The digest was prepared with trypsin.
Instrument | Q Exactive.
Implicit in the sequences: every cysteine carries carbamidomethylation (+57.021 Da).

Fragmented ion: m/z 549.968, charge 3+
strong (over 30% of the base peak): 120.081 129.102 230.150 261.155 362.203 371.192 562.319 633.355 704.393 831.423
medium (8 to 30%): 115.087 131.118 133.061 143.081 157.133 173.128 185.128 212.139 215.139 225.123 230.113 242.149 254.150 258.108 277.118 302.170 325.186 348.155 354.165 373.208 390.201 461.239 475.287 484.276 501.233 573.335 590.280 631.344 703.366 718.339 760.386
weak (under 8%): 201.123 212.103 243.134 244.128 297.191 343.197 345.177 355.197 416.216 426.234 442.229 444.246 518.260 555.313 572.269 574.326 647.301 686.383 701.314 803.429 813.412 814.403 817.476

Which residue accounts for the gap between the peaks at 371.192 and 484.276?
The interval measures 113.084 and matches leucine or isoleucine (L/I), residue mass 113.084.

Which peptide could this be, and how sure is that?
1. LQEIFEAIAASITKN (prob. 99%)

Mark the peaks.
[(133.061, "y1"), (261.155, "y2"), (362.203, "y3"), (475.287, "y4"), (562.319, "y5"), (633.355, "y6"), (704.393, "y7"), (817.476, "y8"), (242.149, "b2"), (371.192, "b3"), (484.276, "b4"), (631.344, "b5"), (760.386, "b6"), (831.423, "b7"), (244.128, "y2-NH3"), (345.177, "y3-NH3"), (686.383, "y7-H2O"), (225.123, "b2-NH3"), (354.165, "b3-NH3"), (813.412, "b7-H2O"), (814.403, "b7-NH3"), (343.197, "a3"), (803.429, "a7"), (115.087, "internal-AA-CO"), (143.081, "internal-AA"), (157.133, "internal-AI-CO"), (173.128, "internal-SI-CO"), (185.128, "internal-AI"), (201.123, "internal-SI"), (212.103, "internal-AAS-H2O"), (212.139, "internal-TK-H2O"), (215.139, "internal-IT"), (230.113, "internal-AAS"), (230.150, "internal-TK"), (243.134, "internal-EI"), (258.108, "internal-QE"), (277.118, "internal-FE"), (302.170, "internal-SIT"), (348.155, "internal-FEA"), (373.208, "internal-ASIT"), (390.201, "internal-EIF"), (461.239, "internal-IFEA"), (518.260, "internal-QEIF"), (120.081, "imm(F)")]

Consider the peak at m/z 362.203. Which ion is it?
m/z 362.203 is identified as y3, representing the last 3 residues (TKN), charge 1+.